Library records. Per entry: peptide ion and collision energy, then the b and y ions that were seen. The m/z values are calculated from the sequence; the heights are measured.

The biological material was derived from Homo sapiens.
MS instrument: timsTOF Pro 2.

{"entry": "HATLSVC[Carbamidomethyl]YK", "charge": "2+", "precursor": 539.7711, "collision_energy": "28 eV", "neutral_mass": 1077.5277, "data": [[209.103, 1000, "b2"], [769.391, 969, "y6"], [870.439, 636, "y7"], [941.476, 620, "y8"], [656.307, 582, "y5"], [569.275, 535, "y4"], [510.267, 496, "b5"], [609.336, 426, "b6"], [769.366, 419, "b7"], [470.207, 287, "y3"]]}

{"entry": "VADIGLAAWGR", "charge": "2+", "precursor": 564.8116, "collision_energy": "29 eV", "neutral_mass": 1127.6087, "data": [[673.378, 1000, "y6"], [958.510, 765, "y9"], [730.399, 588, "y7"], [286.140, 443, "b3"], [843.484, 439, "y8"], [489.257, 420, "y4"], [456.245, 384, "b5"], [560.294, 376, "y5"], [418.220, 357, "y3"], [711.404, 290, "b8"], [1029.548, 263, "y10"], [640.366, 247, "b7"]]}

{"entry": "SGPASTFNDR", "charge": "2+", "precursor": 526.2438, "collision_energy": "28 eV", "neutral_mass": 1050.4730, "data": [[404.189, 1000, "y3"], [290.146, 717, "y2"], [810.374, 625, "y7"], [907.427, 625, "y8"], [652.305, 594, "y5"], [242.114, 508, "b3"], [313.151, 502, "b4"], [551.257, 481, "y4"], [739.337, 433, "y6"], [964.448, 332, "y9"]]}

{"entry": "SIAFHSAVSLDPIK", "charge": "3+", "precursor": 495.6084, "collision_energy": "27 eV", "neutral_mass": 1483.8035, "data": [[642.851, 1000, "y12 2+"], [672.393, 847, "y6"], [607.332, 739, "y11 2+"], [357.250, 640, "y3"], [699.393, 581, "y13 2+"], [842.498, 549, "y8"], [929.530, 532, "y9"], [533.798, 441, "y10 2+"], [472.277, 423, "y4"], [714.357, 396, "b7"], [771.461, 387, "y7"], [613.314, 378, "b12 2+"], [585.361, 342, "y5"], [556.288, 329, "b5"], [643.320, 117, "b6"]]}

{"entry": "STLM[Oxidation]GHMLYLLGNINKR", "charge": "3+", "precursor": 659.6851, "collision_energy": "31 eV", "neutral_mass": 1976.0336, "data": [[814.489, 1000, "y7"], [887.411, 711, "b8"], [525.741, 665, "b9 2+"], [764.924, 661, "y13 2+"], [444.209, 651, "b8 2+"], [464.290, 646, "y8 2+"], [602.364, 465, "y10 2+"], [838.442, 456, "y14 2+"], [1050.475, 451, "b9"], [530.341, 447, "y4"], [1163.559, 414, "b10"], [417.257, 372, "y3"], [701.405, 256, "y6"], [774.327, 191, "b7"], [927.573, 42, "y8"]]}

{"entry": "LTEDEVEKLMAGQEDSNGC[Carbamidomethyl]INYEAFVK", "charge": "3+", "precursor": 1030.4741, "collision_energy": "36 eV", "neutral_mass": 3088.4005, "data": [[246.181, 1000, "y2"], [600.790, 1000, "y10 2+"], [870.436, 834, "y7"], [464.287, 752, "y4"], [657.811, 737, "y11 2+"], [756.393, 714, "y6"], [393.250, 654, "y3"], [1472.155, 646, "b26 2+"], [951.420, 624, "y17 2+"], [1314.615, 571, "y11"], [593.329, 481, "y5"], [701.327, 474, "y12 2+"], [492.263, 414, "y8 2+"], [1200.572, 406, "y10"], [983.520, 368, "y8"], [1143.550, 301, "y9"]]}

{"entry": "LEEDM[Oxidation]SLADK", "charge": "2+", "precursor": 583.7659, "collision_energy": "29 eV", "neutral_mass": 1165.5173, "data": [[243.134, 1000, "b2"], [924.398, 692, "y8"], [487.203, 662, "b4"], [1053.440, 594, "y9"], [905.392, 451, "b8"], [634.239, 436, "b5"], [795.355, 226, "y7"]]}

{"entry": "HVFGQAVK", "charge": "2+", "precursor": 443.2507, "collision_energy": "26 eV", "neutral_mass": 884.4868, "data": [[649.367, 1000, "y6"], [569.283, 933, "b5"], [739.389, 827, "b7"], [237.135, 644, "b2"], [640.320, 519, "b6"], [748.435, 471, "y7"]]}

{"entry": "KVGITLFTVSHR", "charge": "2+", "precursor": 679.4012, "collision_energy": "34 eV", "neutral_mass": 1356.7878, "data": [[859.478, 1000, "y7"], [498.278, 845, "y4"], [1130.632, 636, "y10"], [499.324, 609, "b5"], [960.526, 582, "y8"], [746.394, 527, "y6"], [599.326, 209, "y5"]]}

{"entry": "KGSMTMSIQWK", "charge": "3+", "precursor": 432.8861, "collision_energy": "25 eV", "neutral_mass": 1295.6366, "data": [[505.244, 1000, "b5"], [661.367, 943, "y5"], [461.251, 878, "y3"], [574.335, 854, "y4"], [723.316, 772, "b7"], [333.192, 675, "y2"], [636.284, 471, "b6"], [404.196, 431, "b4"], [893.455, 211, "y7"]]}

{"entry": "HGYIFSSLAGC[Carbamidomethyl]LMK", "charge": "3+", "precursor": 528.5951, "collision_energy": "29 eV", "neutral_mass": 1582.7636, "data": [[471.235, 1000, "b4"], [396.709, 665, "y7 2+"], [679.327, 604, "y6"], [618.303, 539, "b5"], [278.153, 504, "y2"], [358.151, 465, "b3"], [1193.541, 409, "b11"], [1033.510, 378, "b10"], [792.367, 365, "b7"], [792.411, 361, "y7"], [391.237, 339, "y3"], [608.289, 330, "y5"], [879.443, 317, "y8"], [905.452, 170, "b8"], [966.475, 152, "y9"], [705.336, 104, "b6"]]}